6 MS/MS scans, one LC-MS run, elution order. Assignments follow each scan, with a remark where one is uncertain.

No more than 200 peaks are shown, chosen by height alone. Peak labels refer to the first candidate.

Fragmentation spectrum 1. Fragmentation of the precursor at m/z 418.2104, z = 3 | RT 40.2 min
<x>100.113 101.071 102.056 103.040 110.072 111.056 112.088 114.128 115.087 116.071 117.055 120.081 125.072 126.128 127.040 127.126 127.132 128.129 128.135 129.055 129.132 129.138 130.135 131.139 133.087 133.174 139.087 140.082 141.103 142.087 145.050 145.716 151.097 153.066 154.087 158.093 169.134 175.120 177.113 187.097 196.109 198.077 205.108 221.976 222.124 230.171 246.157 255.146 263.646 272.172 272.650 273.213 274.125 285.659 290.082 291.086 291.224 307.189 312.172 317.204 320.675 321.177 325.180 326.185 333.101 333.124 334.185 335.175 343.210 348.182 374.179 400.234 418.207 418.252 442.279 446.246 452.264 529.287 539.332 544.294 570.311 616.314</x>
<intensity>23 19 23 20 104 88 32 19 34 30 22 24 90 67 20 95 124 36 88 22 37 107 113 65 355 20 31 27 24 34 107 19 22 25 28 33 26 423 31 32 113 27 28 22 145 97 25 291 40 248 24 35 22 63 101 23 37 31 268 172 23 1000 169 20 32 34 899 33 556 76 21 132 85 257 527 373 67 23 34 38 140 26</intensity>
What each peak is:
- 175.120: y1
- 272.172: y2
- 343.210: y3
- 442.279: y4
- 539.332: y5
- 317.204: b1
- 446.246: b2
- 158.093: y1-NH3
- 255.146: y2-NH3
- 529.287: b3-H2O
- 616.314: b4-H3PO4
- 418.207: p^3
- 102.056: imm. E
- 112.088: imm. R-NH3
- 230.171: intact tag
- 126.128: reporter ion
- 127.126: reporter ion
- 127.132: reporter ion
- 128.129: reporter ion
- 128.135: reporter ion
- 129.132: reporter ion
- 129.138: reporter ion
- 130.135: reporter ion
- 131.139: reporter ion
Candidates, best first:
#1 [TMT6plex]-SETS[Phospho]PVAPR 0.85
#2 [TMT6plex]-SET[Phospho]SPVAPR 0.15
Theoretical neutral mass: 1251.6063 Da | Share of listed intensity explained: 41% | Cleavages seen: 7 of 8 | From protein: Rap guanine nucleotide exchange factor 2 (Rapgef2, Q8CHG7) | Protein positions: 1019-1027 | Species: Mus musculus

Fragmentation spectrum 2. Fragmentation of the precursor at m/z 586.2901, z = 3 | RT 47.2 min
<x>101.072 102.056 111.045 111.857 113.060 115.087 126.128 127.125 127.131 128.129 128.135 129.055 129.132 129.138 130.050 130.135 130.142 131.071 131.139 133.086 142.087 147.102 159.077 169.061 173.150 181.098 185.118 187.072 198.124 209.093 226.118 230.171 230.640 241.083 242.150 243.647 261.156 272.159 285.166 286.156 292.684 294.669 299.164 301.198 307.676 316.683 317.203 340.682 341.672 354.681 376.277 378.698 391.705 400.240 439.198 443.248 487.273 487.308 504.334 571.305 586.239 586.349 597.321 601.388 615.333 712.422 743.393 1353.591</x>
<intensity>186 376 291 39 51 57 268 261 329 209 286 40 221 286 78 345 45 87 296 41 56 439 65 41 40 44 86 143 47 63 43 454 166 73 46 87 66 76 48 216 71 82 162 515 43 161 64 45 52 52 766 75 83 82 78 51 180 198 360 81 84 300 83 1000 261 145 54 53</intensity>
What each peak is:
- 376.277: y1
- 504.334: y2
- 601.388: y3
- 301.198: y3^2
- 317.203: b1
- 487.308: y2-NH3
- 292.684: y3-NH3^2
- 712.422: y4-H2O
- 400.240: b2-H3PO4
- 487.273: b3-H3PO4
- 615.333: b4-H3PO4
- 743.393: b5-H3PO4
- 159.077: internal GE-CO
- 169.061: internal GE-H2O
- 187.072: internal GE
- 198.124: internal PQ-CO
- 226.118: internal PQ
- 101.072: imm. Q
- 102.056: imm. E
- 230.171: intact tag
- 126.128: reporter ion
- 127.125: reporter ion
- 127.131: reporter ion
- 128.129: reporter ion
- 128.135: reporter ion
- 129.132: reporter ion
- 129.138: reporter ion
- 130.135: reporter ion
- 130.142: reporter ion
- 131.139: reporter ion
Candidates, best first:
#1 [TMT6plex]-ST[Phospho]SQQGEEPQK[TMT6plex] 0.50
#2 [TMT6plex]-STS[Phospho]QQGEEPQK[TMT6plex] 0.45
From protein: Synapsin-3 (Syn3, Q8JZP2) | Protein positions: 517-527 | Species: Mus musculus

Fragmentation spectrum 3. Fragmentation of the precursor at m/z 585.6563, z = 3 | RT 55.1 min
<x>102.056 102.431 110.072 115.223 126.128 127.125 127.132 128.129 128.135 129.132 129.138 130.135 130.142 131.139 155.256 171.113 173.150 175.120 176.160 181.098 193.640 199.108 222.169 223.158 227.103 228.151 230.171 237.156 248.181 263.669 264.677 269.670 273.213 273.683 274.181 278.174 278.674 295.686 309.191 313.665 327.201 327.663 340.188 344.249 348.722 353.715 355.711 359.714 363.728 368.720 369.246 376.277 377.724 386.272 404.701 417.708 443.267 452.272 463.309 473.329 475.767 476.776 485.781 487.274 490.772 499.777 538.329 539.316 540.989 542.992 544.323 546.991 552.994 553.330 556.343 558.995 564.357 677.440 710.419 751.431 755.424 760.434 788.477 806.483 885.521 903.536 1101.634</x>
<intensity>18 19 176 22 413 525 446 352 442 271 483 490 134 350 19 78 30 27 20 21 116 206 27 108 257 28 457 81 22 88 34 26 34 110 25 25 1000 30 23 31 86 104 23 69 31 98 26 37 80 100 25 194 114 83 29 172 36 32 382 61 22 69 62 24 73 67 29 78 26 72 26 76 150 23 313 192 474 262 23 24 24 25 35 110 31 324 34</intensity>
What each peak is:
- 376.277: y1
- 463.309: y2
- 564.357: y3
- 677.440: y4
- 806.483: y5
- 903.536: y6
- 452.272: y6^2
- 1101.634: y8
- 386.272: b1
- 193.640: b1^2
- 237.156: b2^2
- 327.663: b3^2
- 788.477: y5-H2O
- 885.521: y6-H2O
- 443.267: y6-H2O^2
- 228.151: b2-H2O^2
- 556.343: b3-H3PO4
- 278.674: b3-H3PO4^2
- 327.201: b4-H3PO4^2
- 377.724: b5-H3PO4^2
- 417.708: b5-H2O^2
- 490.772: b7-H3PO4^2
- 552.994: p-H3PO4^3
- 171.113: internal PT-CO
- 181.098: internal PT-H2O
- 199.108: internal PT
- 227.103: internal PE
- 340.188: internal PEL
- 102.056: imm. E
- 230.171: intact tag
- 126.128: reporter ion
- 127.125: reporter ion
- 127.132: reporter ion
- 128.129: reporter ion
- 128.135: reporter ion
- 129.132: reporter ion
- 129.138: reporter ion
- 130.135: reporter ion
- 130.142: reporter ion
- 131.139: reporter ion
- 553.330: p-H3PO4^3 13C
Candidates, best first:
#1 [TMT6plex]-RST[Phospho]PTPELTSK[TMT6plex] 0.85
#2 [TMT6plex]-RS[Phospho]TPTPELTSK[TMT6plex] 0.10
Theoretical neutral mass: 1753.9381 Da | Share of listed intensity explained: 80% | Cleavages seen: 9 of 10 | From protein: SH3-containing GRB2-like protein 3-interacting protein 1 (Sgip1, Q8VD37) | Protein positions: 178-188 | Species: Mus musculus

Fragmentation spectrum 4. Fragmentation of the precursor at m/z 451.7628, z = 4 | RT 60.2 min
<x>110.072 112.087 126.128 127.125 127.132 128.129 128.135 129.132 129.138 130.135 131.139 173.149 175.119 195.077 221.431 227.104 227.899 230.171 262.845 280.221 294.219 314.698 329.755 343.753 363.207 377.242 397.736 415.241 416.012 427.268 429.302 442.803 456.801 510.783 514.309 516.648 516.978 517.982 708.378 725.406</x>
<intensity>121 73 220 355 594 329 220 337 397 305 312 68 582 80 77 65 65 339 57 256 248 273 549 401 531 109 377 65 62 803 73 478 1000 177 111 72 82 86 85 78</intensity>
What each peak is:
- 175.119: y1
- 314.698: y5^2
- 294.219: b1^2
- 343.753: b2^2
- 456.801: b4^2
- 415.241: y3-NH3
- 514.309: y4-NH3
- 397.736: y7-H3PO4^2
- 510.783: y9-H3PO4^2
- 427.268: p-H3PO4^4
- 227.104: internal PE
- 112.087: imm. R-NH3
- 230.171: intact tag
- 126.128: reporter ion
- 127.125: reporter ion
- 127.132: reporter ion
- 128.129: reporter ion
- 128.135: reporter ion
- 129.132: reporter ion
- 129.138: reporter ion
- 130.135: reporter ion
- 131.139: reporter ion
Candidates, best first:
#1 [TMT6plex]-K[TMT6plex]VPEPS[Phospho]PVTRR 0.99
Theoretical neutral mass: 1803.0174 Da | Share of listed intensity explained: 72% | Cleavages seen: 5 of 10 | From protein: Kinesin-like protein KIF21A (Kif21a, Q9QXL2) | Protein positions: 1236-1246 | Species: Mus musculus

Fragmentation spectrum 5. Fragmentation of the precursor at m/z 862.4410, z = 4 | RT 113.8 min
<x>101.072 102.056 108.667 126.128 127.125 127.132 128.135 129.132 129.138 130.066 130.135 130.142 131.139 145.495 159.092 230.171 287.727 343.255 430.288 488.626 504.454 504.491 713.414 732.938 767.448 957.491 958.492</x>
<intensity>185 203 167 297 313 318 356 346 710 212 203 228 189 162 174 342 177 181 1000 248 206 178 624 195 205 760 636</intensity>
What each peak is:
- 488.626: y11^3
- 343.255: b1
- 430.288: b2
- 713.414: b4
- 957.491: b6
- 101.072: imm. Q
- 102.056: imm. E
- 159.092: imm. W
- 230.171: intact tag
- 126.128: reporter ion
- 127.125: reporter ion
- 127.132: reporter ion
- 128.135: reporter ion
- 129.132: reporter ion
- 129.138: reporter ion
- 130.135: reporter ion
- 130.142: reporter ion
- 131.139: reporter ion
- 958.492: b6 13C
Candidates, best first:
#1 [TMT6plex]-LSPWEDLSQAPTM[Oxidation]DS[Phospho]PLEK[TMT6plex]NPRPAGR 0.35
#2 [TMT6plex]-LSPWEDLS[Phospho]QAPTM[Oxidation]DSPLEK[TMT6plex]NPRPAGR 0.15
#3 [TMT6plex]-LSPWEDLSQAPT[Phospho]M[Oxidation]DSPLEK[TMT6plex]NPRPAGR 0.10
#4 none of these 0.40

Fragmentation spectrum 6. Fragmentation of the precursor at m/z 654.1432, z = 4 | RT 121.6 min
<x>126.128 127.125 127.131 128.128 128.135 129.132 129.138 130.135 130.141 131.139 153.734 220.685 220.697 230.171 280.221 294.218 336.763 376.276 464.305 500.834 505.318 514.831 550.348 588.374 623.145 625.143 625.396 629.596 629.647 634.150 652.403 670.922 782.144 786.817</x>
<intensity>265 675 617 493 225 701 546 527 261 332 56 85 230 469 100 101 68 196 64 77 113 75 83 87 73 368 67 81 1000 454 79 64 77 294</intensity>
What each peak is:
- 376.276: y1
- 505.318: y2
- 588.374: y6^2
- 652.403: y7^2
- 294.218: b1^2
- 464.305: b5-H3PO4^2
- 514.831: b6-H3PO4^2
- 550.348: b7-H3PO4^2
- 670.922: b9-H3PO4^2
- 629.647: p-H3PO4^4
- 230.171: intact tag
- 126.128: reporter ion
- 127.125: reporter ion
- 127.131: reporter ion
- 128.128: reporter ion
- 128.135: reporter ion
- 129.132: reporter ion
- 129.138: reporter ion
- 130.135: reporter ion
- 130.141: reporter ion
- 131.139: reporter ion
Candidates, best first:
#1 [TMT6plex]-K[TMT6plex]IS[Phospho]GTTALQEALK[TMT6plex]EK[TMT6plex] 0.60
#2 [TMT6plex]-K[TMT6plex]ISGT[Phospho]TALQEALK[TMT6plex]EK[TMT6plex] 0.30
#3 [TMT6plex]-K[TMT6plex]ISGTT[Phospho]ALQEALK[TMT6plex]EK[TMT6plex] 0.05

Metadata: Sample origin: Mus musculus. Sample conditions: method: TMT labelled, phosphopeptide enrichment, LC-MS/MS. Digestion of the proteins employed trypsin. The spectra were recorded with HCD fragmentation.